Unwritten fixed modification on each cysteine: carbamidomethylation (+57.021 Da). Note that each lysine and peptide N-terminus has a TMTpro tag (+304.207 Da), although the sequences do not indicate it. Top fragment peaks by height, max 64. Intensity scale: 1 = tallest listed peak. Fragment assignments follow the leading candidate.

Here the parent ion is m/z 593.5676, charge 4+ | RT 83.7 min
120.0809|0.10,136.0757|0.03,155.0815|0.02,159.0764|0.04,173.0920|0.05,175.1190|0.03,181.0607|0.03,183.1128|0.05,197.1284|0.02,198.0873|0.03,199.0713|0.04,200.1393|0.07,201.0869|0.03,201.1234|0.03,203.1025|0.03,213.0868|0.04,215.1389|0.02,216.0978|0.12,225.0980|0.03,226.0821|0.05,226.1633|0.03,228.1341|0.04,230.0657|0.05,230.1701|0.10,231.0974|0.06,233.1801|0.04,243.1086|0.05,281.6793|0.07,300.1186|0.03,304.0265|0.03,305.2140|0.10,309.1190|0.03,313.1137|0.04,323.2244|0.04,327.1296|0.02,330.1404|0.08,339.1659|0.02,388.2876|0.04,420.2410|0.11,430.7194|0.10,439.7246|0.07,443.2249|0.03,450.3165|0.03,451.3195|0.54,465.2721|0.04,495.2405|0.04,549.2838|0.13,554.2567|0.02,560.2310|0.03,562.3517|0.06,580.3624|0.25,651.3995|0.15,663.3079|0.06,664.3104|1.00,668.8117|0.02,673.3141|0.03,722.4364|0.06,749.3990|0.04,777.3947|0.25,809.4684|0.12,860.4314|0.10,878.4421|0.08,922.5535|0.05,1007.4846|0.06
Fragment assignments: 664.3104 -> b3, 451.3195 -> y1, 580.3624 -> y2, 777.3947 -> b4, 651.3995 -> y3, 549.2838 -> b2, 809.4684 -> y5, 216.0978 -> SQ internal, 420.2410 -> b1, 305.2140 -> tag ion, 860.4314 -> b5-H2O, 330.1404 -> SQN internal, 878.4421 -> b5, 200.1393 -> NI-CO internal, 281.6793 -> y2-H2O++, 231.0974 -> TE internal, 1007.4846 -> b6, 562.3517 -> y2-H2O, 722.4364 -> y4, 922.5535 -> y6, 173.0920 -> AE-CO internal, 243.1086 -> QN internal, 183.1128 -> LS-H2O internal, 159.0764 -> SA internal, 228.1341 -> NI internal, 749.3990 -> a4, 213.0868 -> TE-H2O internal, 203.1025 -> TE-CO internal, 226.1633 -> y1++, 443.2249 -> SQNI internal, 201.1234 -> LS internal, 201.0869 -> AE internal, 198.0873 -> SQ-H2O internal, 215.1389 -> IT internal, 197.1284 -> IT-H2O internal
Sequences that fit: {"DEDITESQNILSAAEK": "99%"}
Formula: C88[13C]14H169N21[15N]4O38 | Calculated mass: 2370.2411 Da | Measured neutral mass: 2370.241 Da

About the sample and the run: The biological source of the sample is Rattus norvegicus. The sample: strain: Wistar (RjHan:WI), male; material: liver; fraction: 2. The digesting enzyme was trypsin. Mass spectrometer Q Exactive HF, fragmentation HCD.